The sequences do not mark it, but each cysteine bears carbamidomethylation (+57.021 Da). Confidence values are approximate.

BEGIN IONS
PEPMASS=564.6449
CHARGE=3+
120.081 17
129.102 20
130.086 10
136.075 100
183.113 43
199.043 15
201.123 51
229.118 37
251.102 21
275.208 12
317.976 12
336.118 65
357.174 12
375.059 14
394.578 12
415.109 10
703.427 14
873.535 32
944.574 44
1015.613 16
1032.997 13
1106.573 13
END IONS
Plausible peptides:
- LDYGDLAAGIDSIIKK | 0.90
PTMs: none
Formula: C76H126N18O25
Calculated monoisotopic mass: 1690.9142 Da
Mass error: -0.8 ppm
Intensity explained: 71%
Bonds covered: 6 of 15
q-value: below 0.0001
Protein's organism: Nitrososphaera viennensis
Residues the ladder does not order: L1-D2, Y3-L6, G9-I10, D11-I14
Peak labels: y1-H2O 129.102 | y1-NH3 130.086 | immonium Y 136.075 | a2 201.123 | b2 229.118 | y2 275.208 | internal-DYG 336.118 | internal-GDLA 357.174 | y6 703.427 | y8 873.535 | y9 944.574 | y10 1015.613

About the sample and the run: organism=Nitrososphaera viennensis EN76. The study examines how the soil ammonia-oxidizing archaeon Nitrososphaera viennensis responds to copper limitation induced by the chelator TETA. Transcriptomics compared copper-limited and copper-replete cultures. Proteomics covered only two copper-limited cultures harvested on day 13, with no control proteomes. The sample: strain: EN76; material: cells; treatment: copper limitation (TETA chelator); time: 13 days; extract: TRIzol protein extract. Proteolysis: trypsin. The mass spectrometer used for acquisition was Q Exactive Plus. Fragment m/z values are singly charged equivalents where a charge could be assigned, and as recorded otherwise.